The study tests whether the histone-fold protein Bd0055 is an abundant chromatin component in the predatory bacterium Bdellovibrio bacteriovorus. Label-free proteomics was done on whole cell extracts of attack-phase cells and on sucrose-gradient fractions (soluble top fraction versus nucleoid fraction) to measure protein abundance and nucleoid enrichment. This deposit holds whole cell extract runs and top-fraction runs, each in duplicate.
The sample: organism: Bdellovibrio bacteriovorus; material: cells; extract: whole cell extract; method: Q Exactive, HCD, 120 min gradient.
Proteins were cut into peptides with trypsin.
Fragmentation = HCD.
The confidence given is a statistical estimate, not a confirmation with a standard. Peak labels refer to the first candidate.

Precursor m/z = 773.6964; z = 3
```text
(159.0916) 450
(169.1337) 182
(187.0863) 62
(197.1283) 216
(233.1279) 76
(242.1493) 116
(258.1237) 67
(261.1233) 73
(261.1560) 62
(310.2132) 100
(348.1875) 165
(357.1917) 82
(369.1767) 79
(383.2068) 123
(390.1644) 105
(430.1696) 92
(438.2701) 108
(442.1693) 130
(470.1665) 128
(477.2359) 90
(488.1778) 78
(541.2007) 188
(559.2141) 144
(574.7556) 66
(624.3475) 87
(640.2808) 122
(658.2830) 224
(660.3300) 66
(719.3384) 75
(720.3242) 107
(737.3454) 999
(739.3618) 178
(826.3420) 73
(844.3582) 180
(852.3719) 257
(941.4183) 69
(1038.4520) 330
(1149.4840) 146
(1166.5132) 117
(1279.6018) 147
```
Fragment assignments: 261.1560 y2 +NK, 348.1875 y3 +S, 737.3454 y6 +PYE, 369.1767 y6^2, 852.3719 y7 +D, 1038.4520 y8 +W, 1166.5132 y9 +Q, 1279.6018 y10 +I, 488.1778 b4, 559.2141 b5 +A, 658.2830 b6 +V, 844.3582 b7 +W, 941.4183 b8 +P, 719.3384 y6-18, 720.3242 y6-17, 1149.4840 y9-17, 574.7556 y9-18^2, 470.1665 b4-18, 541.2007 b5-18, 169.1337 internal PV-28, 197.1283 internal PV, 233.1279 internal PY-28, 242.1493 internal IQ, 258.1237 internal WA, 261.1233 internal PY, 310.2132 internal PVI, 357.1917 internal WAV, 383.2068 internal VWP, 390.1644 internal PYE, 430.1696 internal QWD, 438.2701 internal PVIQ, 624.3475 internal PVIQW, 159.0916 immonium W
Best hit: EGDWAVWPVIQWDPYESNK
Confidence: very high
PTMs: none
Calculated monoisotopic mass: 2318.0644 Da
Bond coverage: 12 of 18
Source protein: Dipeptide transport system permease protein (dppC, Q6MQU7)
Measured neutral mass: 2318.067 Da
Order not shown by the fragments: E1-W4, P14-E16, N18-K19